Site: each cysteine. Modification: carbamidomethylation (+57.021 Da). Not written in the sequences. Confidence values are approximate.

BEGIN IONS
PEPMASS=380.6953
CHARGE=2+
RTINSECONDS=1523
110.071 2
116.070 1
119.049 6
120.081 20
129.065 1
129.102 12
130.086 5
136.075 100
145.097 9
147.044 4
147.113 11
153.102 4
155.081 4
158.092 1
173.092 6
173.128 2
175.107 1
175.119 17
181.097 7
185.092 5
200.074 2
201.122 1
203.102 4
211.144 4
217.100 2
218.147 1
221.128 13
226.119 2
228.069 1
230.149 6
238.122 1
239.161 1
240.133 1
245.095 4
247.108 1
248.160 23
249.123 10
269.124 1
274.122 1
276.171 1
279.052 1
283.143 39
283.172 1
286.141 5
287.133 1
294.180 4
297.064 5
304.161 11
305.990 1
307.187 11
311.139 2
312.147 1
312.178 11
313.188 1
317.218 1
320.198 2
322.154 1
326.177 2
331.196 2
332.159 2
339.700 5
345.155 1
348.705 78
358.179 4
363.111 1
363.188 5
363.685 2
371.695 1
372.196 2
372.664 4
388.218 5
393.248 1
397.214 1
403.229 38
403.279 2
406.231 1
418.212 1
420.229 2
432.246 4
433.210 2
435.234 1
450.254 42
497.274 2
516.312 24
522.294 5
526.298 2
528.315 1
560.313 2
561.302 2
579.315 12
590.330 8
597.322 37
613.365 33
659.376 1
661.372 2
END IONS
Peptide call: YFTTTK
Confidence: probable, 90%
Not ruled out: none in contention
Modifications: none | Molecular formula: C36H53N7O11 | Precursor error: -5.6 ppm | Intensity explained: 47% | Backbone bonds with an ion: 4 of 5 | Protein: AP-1 complex subunit beta-1 (AP1B1, Q10567) | Organism: Homo sapiens | Residues the ladder does not order: none
Peak annotations:
136.075  immonium Y
450.254  y4
283.143  a2
597.322  y5
248.160  y2
120.081  immonium F
221.128  int FT-CO
579.315  y5-H2O
129.102  y1-H2O
147.113  y1
249.123  int FT
230.149  y2-H2O
130.086  y1-NH3
185.092  int TT-H2O
432.246  y4-H2O
203.102  int TT
311.139  b2
331.196  y3-H2O
175.107  int TT-CO
371.695  parent-H2O++

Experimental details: Organism: Homo sapiens. Protease used: trypsin. The peptide ions were fragmented by HCD.